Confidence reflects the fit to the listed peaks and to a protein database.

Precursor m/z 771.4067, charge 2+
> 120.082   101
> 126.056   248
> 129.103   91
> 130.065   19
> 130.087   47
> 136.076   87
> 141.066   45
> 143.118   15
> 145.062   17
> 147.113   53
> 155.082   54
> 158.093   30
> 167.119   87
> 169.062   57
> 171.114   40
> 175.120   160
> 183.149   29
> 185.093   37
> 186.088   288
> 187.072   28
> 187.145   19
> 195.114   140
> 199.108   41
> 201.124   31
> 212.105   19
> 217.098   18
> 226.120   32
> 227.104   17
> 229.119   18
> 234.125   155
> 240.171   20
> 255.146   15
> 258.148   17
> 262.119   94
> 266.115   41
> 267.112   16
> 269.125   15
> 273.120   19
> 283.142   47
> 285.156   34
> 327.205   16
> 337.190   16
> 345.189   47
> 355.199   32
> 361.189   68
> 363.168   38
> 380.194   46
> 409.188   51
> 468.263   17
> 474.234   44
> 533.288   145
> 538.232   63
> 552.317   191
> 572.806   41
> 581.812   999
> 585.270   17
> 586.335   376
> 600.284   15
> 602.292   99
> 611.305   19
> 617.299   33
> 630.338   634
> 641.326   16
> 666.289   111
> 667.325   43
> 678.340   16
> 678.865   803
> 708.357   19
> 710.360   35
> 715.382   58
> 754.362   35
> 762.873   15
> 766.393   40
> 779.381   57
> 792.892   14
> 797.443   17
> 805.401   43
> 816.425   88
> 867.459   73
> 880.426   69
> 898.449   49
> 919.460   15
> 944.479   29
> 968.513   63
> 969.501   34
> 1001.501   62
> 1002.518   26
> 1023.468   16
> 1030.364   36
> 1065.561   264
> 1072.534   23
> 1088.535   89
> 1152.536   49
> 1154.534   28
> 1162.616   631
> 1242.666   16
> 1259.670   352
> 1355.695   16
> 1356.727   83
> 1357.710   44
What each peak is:
136.076 → Imm-Y
158.093 → a2
167.119 → int(PP-CO)
169.062 → b2-NH3
171.114 → int(PT-CO)
175.120 → y1
186.088 → b2
195.114 → int(PP)
199.108 → int(PT)
201.124 → int(TV)
212.105 → int(NP)
255.146 → a3
266.115 → b3-NH3
283.142 → b3
363.168 → b4-NH3
380.194 → b4
533.288 → y9²⁺
552.317 → y4
572.806 → y10-H2O²⁺
581.812 → y10²⁺
611.305 → int(PPTTVD)
630.338 → y11²⁺
678.865 → y12²⁺
867.459 → y7
968.513 → y8
1065.561 → y9
1162.616 → y10
1259.670 → y11
1356.727 → y12
Candidate: ANPPPPTTVDYITR (99%)
Elemental formula: C69H108N18O22
Calculated monoisotopic mass: 1540.7886 Da
Error: +6.7 ppm
Explained intensity: 62%
Cleavages seen: 8 of 13
Order not fixed by the main ion series: A1-N2, T8-D10, Y11-T13

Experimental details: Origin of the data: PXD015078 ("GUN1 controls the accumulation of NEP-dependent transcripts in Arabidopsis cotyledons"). The sample derives from Arabidopsis thaliana. Sample conditions: strain: Col-0; genotype: wild type; material: seedlings (cotyledons); treatment: none (no lincomycin); time: 6 days after sowing; extract: soluble protein fraction. The proteins underwent trypsin digestion. Tandem mass spectra were obtained on Q Exactive.